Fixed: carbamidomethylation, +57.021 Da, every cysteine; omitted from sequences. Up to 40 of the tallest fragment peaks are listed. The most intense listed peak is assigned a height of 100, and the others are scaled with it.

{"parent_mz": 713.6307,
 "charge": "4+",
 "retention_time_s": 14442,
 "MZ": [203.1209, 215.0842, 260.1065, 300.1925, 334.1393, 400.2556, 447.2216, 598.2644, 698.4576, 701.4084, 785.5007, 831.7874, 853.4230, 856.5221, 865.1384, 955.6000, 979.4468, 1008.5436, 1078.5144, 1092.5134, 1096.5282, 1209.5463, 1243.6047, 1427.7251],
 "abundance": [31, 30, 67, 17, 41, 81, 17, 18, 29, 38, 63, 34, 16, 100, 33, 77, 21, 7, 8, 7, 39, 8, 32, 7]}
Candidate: GAMVLNIHGDEAEIFADIVASGIKPVGK
Probability: 90%
Next best: none found
Modified residues: none
Molecular formula: C127H207N33O39S
Error: -0.4 ppm
Intensity explained: 68%
Backbone bonds with an ion: 9 of 27
Source protein: Lipoprotein (PP_5449, A0A140FVZ9)
Species: Pseudomonas putida
Labelled peaks:
m/z 260.1065: b3
m/z 334.1393: FAD internal
m/z 400.2556: y4
m/z 447.2216: IFAD internal
m/z 698.4576: y7
m/z 701.4084: y14++
m/z 785.5007: y8
m/z 831.7874: y24+++
m/z 856.5221: y9
m/z 955.6000: y10
m/z 1008.5436: y20++

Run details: Species sampled: Pseudomonas putida KT2440. Conditions of this sample: strain: PaW85 (KT2440 isogenic); material: whole cells; genotype: wild type; medium: M9 glucose + casamino acids; time: mid-log phase. The sample was digested using trypsin. Acquisition was done on LTQ Orbitrap XL.